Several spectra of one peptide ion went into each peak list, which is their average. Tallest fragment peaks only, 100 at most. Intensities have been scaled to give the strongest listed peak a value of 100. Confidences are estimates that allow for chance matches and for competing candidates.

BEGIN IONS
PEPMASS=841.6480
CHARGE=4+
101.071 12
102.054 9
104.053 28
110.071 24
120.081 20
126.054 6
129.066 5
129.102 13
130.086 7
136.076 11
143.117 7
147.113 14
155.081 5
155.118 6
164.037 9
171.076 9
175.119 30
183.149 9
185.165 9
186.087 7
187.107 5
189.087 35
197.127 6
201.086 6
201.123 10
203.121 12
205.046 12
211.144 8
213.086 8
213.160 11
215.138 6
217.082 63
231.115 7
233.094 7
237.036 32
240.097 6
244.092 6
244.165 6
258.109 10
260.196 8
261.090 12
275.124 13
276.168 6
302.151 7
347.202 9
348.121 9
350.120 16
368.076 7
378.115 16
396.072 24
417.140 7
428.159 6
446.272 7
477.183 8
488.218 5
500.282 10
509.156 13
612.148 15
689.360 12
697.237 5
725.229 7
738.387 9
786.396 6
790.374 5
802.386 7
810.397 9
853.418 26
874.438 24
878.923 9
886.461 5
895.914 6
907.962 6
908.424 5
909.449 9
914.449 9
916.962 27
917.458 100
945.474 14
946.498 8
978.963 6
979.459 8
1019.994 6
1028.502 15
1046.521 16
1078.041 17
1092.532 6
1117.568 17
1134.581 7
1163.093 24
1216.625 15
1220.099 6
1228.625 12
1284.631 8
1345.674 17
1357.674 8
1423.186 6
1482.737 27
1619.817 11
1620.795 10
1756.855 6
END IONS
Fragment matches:
- 175.12: y1 +R
- 276.17: y2 +T
- 347.20: y3 +A
- 446.27: y4 +V
- 689.36: y6 +NE
- 874.44: y8 +GQ
- 945.47: y9 +A
- 1046.52: y10 +T
- 1117.57: y11 +A
- 1216.63: y12 +V
- 1345.67: y13 +E
- 1482.74: y14 +H
- 1619.82: y15 +H
- 810.40: y15++
- 1756.86: y16 +H
- 878.92: y16++
- 914.45: y17++ +A
- 978.96: y18++ +E
- 1028.50: y19++ +V
- 1078.04: y20++ +V
- 1134.58: y21++ +L
- 1163.09: y22++ +G
- 1228.63: y23++ +M
- 1019.99: y19-NH3++
- 1220.10: y23-NH3++
- 302.15: MGL internal
- 488.22: VMEQ internal
- 101.07: imm Q
- 102.05: imm E
- 104.05: imm M
- 110.07: imm H
- 979.46: y18++ iso1
- 1620.80: y15 iso1
First choice: M(+15.99)C(+57.02)LVMEQMGLVVEAHHHEVATAGQNEVATR
Reliability: tentative
Other contenders: MC(+57.02)LVM(+15.99)EQMGLVVEAHHHEVATAGQNEVATR - doubtful; MC(+57.02)LVMEQM(+15.99)GLVVEAHHHEVATAGQNEVATR - doubtful
Too few site-determining ions to place the modification firmly.
From protein: Glutamine synthetase (glnA, P0A9C5)
Location: 196-225
Species: Escherichia coli

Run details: This sample is of Escherichia coli origin. Fragment ions were generated by HCD.